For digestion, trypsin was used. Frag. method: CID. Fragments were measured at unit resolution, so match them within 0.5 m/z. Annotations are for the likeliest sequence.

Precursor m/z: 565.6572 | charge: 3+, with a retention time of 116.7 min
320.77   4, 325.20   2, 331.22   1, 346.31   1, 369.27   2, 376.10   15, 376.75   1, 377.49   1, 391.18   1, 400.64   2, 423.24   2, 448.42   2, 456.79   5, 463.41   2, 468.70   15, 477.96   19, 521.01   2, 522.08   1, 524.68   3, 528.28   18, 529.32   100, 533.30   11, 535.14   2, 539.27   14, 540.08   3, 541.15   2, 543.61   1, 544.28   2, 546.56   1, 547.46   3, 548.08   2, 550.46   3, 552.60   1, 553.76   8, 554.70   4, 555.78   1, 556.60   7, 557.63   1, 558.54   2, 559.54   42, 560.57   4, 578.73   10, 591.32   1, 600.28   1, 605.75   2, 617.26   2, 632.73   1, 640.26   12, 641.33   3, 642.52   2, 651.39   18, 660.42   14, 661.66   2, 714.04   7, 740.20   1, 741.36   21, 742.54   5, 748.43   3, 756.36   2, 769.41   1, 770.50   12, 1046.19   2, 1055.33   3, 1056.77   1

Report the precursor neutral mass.
Multiplying (m/z − 1.00728) by 3 gives a neutral mass of 1693.950 Da.

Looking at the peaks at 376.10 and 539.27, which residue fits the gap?
The separation is 163.17, consistent with tyrosine (Y) at residue mass 163.06.

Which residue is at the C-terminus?
K, that is, lysine.

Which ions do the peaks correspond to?
- 376.10: y1
- 539.27: y2
- 640.26: y3
- 320.77: y3^2
- 477.96: y6^2
- 535.14: y7^2
- 741.36: b5
- 1055.33: b8
- 528.28: b8^2
- 578.73: b9^2
- 660.42: b10^2
- 468.70: y6-H2O^2
- 651.39: b10-H2O^2
- 559.54: parent-H2O^3
- 540.08: y2 iso1
- 641.33: y3 iso1
- 742.54: b5 iso1

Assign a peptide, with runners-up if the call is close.
1. [TMT6plex]-ILIGDPGC[Carbamidomethyl]TYK[TMT6plex], 99%

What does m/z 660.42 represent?
The peak at m/z 660.42 belongs to b10^2, i.e. the first 10 residues (ILIGDPGCTY), charge 2+.

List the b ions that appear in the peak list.
b5, b8, b9 and b10.